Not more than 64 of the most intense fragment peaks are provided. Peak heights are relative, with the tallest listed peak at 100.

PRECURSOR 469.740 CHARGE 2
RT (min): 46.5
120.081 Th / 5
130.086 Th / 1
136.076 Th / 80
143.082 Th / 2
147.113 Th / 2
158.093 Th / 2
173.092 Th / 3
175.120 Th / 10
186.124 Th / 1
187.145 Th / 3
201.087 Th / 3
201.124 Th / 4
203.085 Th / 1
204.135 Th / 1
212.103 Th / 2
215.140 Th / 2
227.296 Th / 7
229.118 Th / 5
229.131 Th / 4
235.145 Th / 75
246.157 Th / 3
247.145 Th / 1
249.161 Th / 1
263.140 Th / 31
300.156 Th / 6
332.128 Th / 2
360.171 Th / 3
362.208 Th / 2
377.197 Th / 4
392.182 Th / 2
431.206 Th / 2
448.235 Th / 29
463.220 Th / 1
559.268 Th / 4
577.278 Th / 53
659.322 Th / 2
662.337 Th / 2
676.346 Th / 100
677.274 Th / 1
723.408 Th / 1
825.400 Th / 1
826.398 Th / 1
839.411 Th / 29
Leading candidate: VYVEAMAR
Certainty: secure
Chemical formula: C41H67N11O12S
Calculated monoisotopic mass: 937.4691 Da
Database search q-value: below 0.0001
Order taken from the database: none
Fragment assignments:
120.081 Th / 5 <?>
130.086 Th / 1 <?>
136.076 Th / 80 <Imm-Y>
143.082 Th / 2 <?>
147.113 Th / 2 <?>
158.093 Th / 2 <y1-NH3>
173.092 Th / 3 <internal-EA-CO>
175.120 Th / 10 <y1>
186.124 Th / 1 <?>
187.145 Th / 3 <?>
201.087 Th / 3 <internal-EA>
201.124 Th / 4 <internal-VE-CO>
203.085 Th / 1 <internal-AM>
204.135 Th / 1 <?>
212.103 Th / 2 <?>
215.140 Th / 2 <?>
227.296 Th / 7 <?>
229.118 Th / 5 <internal-VE>
229.131 Th / 4 <y2-NH3>
235.145 Th / 75 <a2>
246.157 Th / 3 <y2>
247.145 Th / 1 <?>
249.161 Th / 1 <?>
263.140 Th / 31 <b2>
300.156 Th / 6 <internal-VEA>
332.128 Th / 2 <internal-EAM>
360.171 Th / 3 <y3-NH3>
362.208 Th / 2 <b3>
377.197 Th / 4 <y3>
392.182 Th / 2 <internal-YVE>
431.206 Th / 2 <y4-NH3>
448.235 Th / 29 <y4>
463.220 Th / 1 <internal-YVEA>
559.268 Th / 4 <y5-H2O>
577.278 Th / 53 <y5>
659.322 Th / 2 <y6-NH3>
662.337 Th / 2 <?>
676.346 Th / 100 <y6>
677.274 Th / 1 <?>
723.408 Th / 1 <?>
825.400 Th / 1 <?>
826.398 Th / 1 <?>
839.411 Th / 29 <y7>

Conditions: This sample is of Arabidopsis thaliana origin. The sample: strain: Col-0; material: seedlings, 7-day-old; extract: streptavidin pull-down of biotinylated proteins, on-bead trypsin digest. The digesting enzyme was trypsin. Mass spectrometer: Orbitrap Exploris 480. Fragmentation method: HCD.